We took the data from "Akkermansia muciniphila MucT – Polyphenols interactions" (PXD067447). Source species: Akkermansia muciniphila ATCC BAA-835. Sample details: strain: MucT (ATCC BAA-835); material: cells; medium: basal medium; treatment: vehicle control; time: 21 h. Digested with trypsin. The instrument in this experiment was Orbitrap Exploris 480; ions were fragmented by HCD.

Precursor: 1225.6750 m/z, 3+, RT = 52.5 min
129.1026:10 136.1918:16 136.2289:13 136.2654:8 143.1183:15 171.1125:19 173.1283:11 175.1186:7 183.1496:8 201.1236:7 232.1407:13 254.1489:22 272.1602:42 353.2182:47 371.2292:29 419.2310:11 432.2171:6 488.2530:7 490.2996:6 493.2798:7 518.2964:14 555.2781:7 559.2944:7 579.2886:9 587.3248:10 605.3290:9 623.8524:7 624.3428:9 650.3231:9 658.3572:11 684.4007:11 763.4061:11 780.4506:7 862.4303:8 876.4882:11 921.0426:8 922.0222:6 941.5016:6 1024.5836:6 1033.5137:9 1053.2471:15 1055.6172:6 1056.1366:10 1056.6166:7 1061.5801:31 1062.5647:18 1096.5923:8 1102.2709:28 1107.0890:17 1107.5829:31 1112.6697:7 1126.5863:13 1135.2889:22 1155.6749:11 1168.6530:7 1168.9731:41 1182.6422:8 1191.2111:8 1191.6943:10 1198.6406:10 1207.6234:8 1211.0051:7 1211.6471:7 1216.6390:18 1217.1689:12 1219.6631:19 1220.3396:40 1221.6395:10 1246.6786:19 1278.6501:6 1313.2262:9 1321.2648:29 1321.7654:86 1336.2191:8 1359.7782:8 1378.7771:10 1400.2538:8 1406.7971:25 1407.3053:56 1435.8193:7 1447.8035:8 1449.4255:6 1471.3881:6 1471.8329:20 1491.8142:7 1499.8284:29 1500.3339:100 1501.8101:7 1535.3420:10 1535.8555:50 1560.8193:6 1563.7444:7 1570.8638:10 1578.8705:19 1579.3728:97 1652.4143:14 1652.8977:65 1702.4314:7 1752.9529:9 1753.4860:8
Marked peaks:
m/z 1500.3339: y29++
m/z 1579.3728: y31++
m/z 1321.7654: y25++ isotope
m/z 1652.8977: y32++
m/z 1407.3053: y27++
m/z 1535.8555: y30++
m/z 353.2182: b4-H2O+
m/z 272.1602: b3+
m/z 1168.9731: y34+++
m/z 1061.5801: y10+
m/z 371.2292: b4+
m/z 1321.2648: y25++
m/z 254.1489: b3-H2O+
m/z 1135.2889: y33+++
m/z 1471.8329: y28++
m/z 171.1125: b2+
m/z 1219.6631: p-H2O+++
m/z 1246.6786: y12+
m/z 143.1183: a2+
m/z 518.2964: b5+
m/z 232.1407: y2+
m/z 658.3572: b7-H2O+
m/z 876.4882: y8+
m/z 763.4061: y7+
m/z 1155.6749: y22++
m/z 173.1283: internal-VT-CO
m/z 1570.8638: y31-NH3++
m/z 1378.7771: y26++
m/z 587.3248: b6-H2O+
m/z 1752.9529: y34++
m/z 650.3231: y6+
m/z 605.3290: b6+
m/z 579.2886: y5+
m/z 862.4303: b9+
m/z 1336.2191: b27++
m/z 1447.8035: b29-H2O++
m/z 1359.7782: y13+
m/z 1400.2538: b28++
m/z 1191.2111: y23++
m/z 921.0426: y18++
m/z 1702.4314: y33++
m/z 623.8524: y12++
m/z 175.1186: y1+
m/z 780.4506: y15++
m/z 1491.8142: y29-NH3++
m/z 201.1236: internal-VT
m/z 490.2996: a5+
m/z 432.2171: y4+
m/z 1055.6172: y20++
Best candidate: AVTVFSAGEGN[+0.9840]PYASIRIPALLSIGKGQLLAFAEGR, medium or AVTVFSAGEGNPYASIRIPALLSIGKGQLLAFAEGR selected as M+1, very low